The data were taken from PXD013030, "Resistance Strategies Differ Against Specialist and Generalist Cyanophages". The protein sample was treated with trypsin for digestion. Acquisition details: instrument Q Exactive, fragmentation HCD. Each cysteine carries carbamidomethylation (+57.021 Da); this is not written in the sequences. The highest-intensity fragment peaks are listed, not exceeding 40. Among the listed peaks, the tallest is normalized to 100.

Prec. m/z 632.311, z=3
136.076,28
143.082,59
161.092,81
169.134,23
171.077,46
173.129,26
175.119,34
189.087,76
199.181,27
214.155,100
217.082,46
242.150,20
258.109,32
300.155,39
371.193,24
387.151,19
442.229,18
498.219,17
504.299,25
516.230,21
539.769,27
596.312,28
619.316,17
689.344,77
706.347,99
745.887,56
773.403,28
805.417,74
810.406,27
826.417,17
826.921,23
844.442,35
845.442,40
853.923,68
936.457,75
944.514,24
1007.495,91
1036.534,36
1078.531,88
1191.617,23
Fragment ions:
  175.119 y1
  619.316 y5
  706.347 y6
  805.417 y7
  936.457 y8
  1007.495 y9
  1078.531 y10
  539.769 y10++
  1191.617 y11
  596.312 y11++
  689.344 y13++
  745.887 y14++
  810.406 y15++
  853.923 y16++
  189.087 b2
  171.077 b2-H2O
  258.109 b3-H2O
  387.151 b4-H2O
  161.092 a2
  143.082 int AA
  217.082 int SE
  300.155 int IDA
  371.193 int DALA
Peptide call: STSEIDALAAMVSDSNKR
Match confidence: very high
Next best: none close
Mods: none
Monoisotopic mass: 1893.9102 Da
Intensity explained: 70%
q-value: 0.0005